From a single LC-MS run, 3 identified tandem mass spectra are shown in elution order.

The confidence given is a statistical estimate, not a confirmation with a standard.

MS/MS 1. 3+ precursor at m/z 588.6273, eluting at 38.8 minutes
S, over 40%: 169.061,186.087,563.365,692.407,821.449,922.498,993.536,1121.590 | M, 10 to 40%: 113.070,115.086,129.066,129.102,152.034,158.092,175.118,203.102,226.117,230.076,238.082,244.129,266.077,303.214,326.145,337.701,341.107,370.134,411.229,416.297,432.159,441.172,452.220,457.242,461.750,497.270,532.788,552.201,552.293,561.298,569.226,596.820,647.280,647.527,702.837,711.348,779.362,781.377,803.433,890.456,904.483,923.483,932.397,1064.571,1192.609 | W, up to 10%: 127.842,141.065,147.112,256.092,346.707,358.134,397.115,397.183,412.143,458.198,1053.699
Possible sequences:
#1 GQR[+0.9840]DNAGAATEEFIKR, 99%
Bond coverage: 14 of 15; Organism: Homo sapiens; Order not shown by the fragments: G1-Q2
Peak assignments: [(1121.590, "y10"), (993.536, "y8"), (922.498, "y7"), (186.087, "b2"), (821.449, "y6"), (692.407, "y5"), (563.365, "y4"), (169.061, "b2-NH3"), (175.118, "y1"), (561.298, "y10++"), (497.270, "y8++"), (461.750, "y7++"), (1064.571, "y9"), (129.066, "int. AG"), (596.820, "y11++"), (230.076, "int. DN"), (303.214, "y2"), (532.788, "y9++"), (711.348, "y13++"), (158.092, "a2"), (781.377, "y14-NH3++"), (552.293, "y10-H2O++"), (226.117, "int. AAT-H2O"), (416.297, "y3"), (411.229, "y6++"), (337.701, "y5-H2O++"), (326.145, "b3-NH3"), (244.129, "int. AAT"), (803.433, "y6-H2O"), (904.483, "y7-H2O"), (702.837, "y13-NH3++"), (441.172, "b4-NH3"), (346.707, "y5++"), (358.134, "int. DNAG"), (458.198, "b4")]

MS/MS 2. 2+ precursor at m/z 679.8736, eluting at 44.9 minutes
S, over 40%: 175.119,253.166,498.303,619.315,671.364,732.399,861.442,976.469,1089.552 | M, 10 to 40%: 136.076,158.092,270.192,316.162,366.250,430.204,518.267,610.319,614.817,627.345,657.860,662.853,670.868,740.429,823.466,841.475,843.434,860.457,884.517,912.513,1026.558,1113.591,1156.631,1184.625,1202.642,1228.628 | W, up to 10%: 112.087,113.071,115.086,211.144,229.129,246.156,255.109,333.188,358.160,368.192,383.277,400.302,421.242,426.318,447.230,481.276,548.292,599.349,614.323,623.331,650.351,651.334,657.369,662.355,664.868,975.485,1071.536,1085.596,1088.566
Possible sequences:
#1 LRLDQ[+0.9840]LTANSAR, 99%
Bond coverage: 11 of 11; Organism: Homo sapiens; Order not shown by the fragments: none
Peak assignments: [(253.166, "b2-NH3"), (498.303, "b4"), (861.442, "y8"), (1089.552, "y10"), (175.119, "y1"), (732.399, "y7"), (976.469, "y9"), (619.315, "y6"), (671.364, "p-NH3++"), (270.192, "b2"), (670.868, "p-H2O++"), (912.513, "b8"), (1156.631, "a11"), (627.345, "b5"), (841.475, "b7"), (518.267, "y5"), (1026.558, "b9"), (740.429, "b6"), (158.092, "y1-NH3"), (614.817, "y11-NH3++"), (1184.625, "b11"), (1228.628, "y11-NH3"), (316.162, "y3-NH3"), (430.204, "y4-NH3"), (1113.591, "b10"), (610.319, "b5-NH3"), (823.466, "b7-H2O"), (884.517, "a8"), (843.434, "y8-H2O"), (366.250, "b3-NH3"), (246.156, "y2"), (447.230, "y4"), (333.188, "y3"), (229.129, "y2-NH3"), (481.276, "b4-NH3"), (599.349, "a5"), (548.292, "b10-H2O++"), (1085.596, "a10"), (112.087, "immonium R-NH3"), (623.331, "y11++"), (614.323, "y11-H2O++"), (383.277, "b3"), (1071.536, "y10-H2O"), (358.160, "int. LDQ[+0.9840]"), (421.242, "b7++")]

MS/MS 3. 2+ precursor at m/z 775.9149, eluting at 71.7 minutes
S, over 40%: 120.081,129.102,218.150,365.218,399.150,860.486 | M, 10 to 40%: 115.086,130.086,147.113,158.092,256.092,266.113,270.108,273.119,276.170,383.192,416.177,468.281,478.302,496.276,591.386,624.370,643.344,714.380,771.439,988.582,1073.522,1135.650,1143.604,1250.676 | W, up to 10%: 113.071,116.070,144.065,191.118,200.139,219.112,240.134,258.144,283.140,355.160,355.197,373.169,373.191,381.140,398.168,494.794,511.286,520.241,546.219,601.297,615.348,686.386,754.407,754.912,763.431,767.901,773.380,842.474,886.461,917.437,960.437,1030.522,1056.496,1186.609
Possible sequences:
#1 [+43.0058]-TRDFKPGDLIFAK, 90%
Bond coverage: 10 of 12; Organism: Homo sapiens; Order not shown by the fragments: T1-R2, G7-D8
Peak assignments: [(860.486, "y8"), (129.102, "y1-H2O"), (365.218, "y3"), (120.081, "immonium F"), (218.150, "y2"), (147.113, "y1"), (383.192, "int. PGDL"), (496.276, "int. PGDLI"), (130.086, "y1-NH3"), (270.108, "int. PGD"), (276.170, "int. FK"), (988.582, "y9"), (1250.676, "y11"), (478.302, "y4"), (591.386, "y5"), (1135.650, "y10"), (643.344, "int. PGDLIF"), (200.139, "y2-H2O"), (842.474, "y8-H2O"), (763.431, "y7"), (219.112, "int. FA"), (1186.609, "b10"), (191.118, "int. FA-CO"), (494.794, "y9++")]

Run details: Origin (species): Homo sapiens. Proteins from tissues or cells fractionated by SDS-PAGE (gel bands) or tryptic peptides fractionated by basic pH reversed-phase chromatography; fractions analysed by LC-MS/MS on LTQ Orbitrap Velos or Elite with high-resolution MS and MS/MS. Sample details: clinical group: histologically normal; time: adult; material: spinal cord; extract: basic reversed-phase peptide fractionation; method: basic reversed-phase fractionation, LTQ Orbitrap Elite; fraction: 20. Protein cleavage by trypsin. The fragmentation method was HCD.